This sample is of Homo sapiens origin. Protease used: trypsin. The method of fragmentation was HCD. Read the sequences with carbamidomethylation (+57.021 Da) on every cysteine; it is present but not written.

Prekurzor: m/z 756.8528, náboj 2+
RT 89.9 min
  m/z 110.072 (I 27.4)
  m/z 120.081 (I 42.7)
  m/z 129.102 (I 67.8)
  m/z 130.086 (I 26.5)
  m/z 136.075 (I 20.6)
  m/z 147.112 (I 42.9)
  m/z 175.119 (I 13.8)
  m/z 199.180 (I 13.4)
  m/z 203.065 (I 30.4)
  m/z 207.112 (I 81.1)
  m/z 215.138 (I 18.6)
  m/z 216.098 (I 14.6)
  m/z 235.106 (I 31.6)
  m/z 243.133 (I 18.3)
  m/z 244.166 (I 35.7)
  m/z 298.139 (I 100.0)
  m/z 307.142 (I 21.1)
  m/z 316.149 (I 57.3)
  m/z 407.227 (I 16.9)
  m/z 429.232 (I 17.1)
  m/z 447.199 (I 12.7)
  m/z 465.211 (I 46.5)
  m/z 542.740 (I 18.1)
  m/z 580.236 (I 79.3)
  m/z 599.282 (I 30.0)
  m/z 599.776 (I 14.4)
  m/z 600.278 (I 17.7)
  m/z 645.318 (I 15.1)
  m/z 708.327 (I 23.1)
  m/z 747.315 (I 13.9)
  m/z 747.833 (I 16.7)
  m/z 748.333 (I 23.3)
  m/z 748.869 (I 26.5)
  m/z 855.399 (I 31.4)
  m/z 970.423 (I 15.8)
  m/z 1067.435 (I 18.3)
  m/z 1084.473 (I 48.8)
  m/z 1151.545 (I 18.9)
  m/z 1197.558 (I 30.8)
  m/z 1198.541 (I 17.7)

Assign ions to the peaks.
298.139 -> b3-H2O, 580.236 -> y5, 129.102 -> y1-H2O, 316.149 -> b3, 1084.473 -> y9, 465.211 -> y4, 147.112 -> y1, 120.081 -> imm F, 855.399 -> y7, 1197.558 -> y10, 203.065 -> b2, 599.282 -> y10 2+, 130.086 -> y1-NH3, 748.333 -> precursor-NH3 2+, 708.327 -> y6, 307.142 -> y2, 1067.435 -> y9-NH3, 542.740 -> y9 2+, 429.232 -> b4, 970.423 -> y8, 447.199 -> y4-H2O

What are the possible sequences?
#1 DSIINDFKN[Deamidated]GTCK | high

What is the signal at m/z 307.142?
The peak at m/z 307.142 is assigned to y2, which represents the last 2 residues (CK), charge 1+.

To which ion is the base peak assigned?
m/z 298.139 represents b3-H2O, namely the first 3 residues (DSI), charge 1+ after loss of water.

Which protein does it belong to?
Probable ATP-dependent RNA helicase DDX46 (DDX46, Q7L014), residues 659 to 671.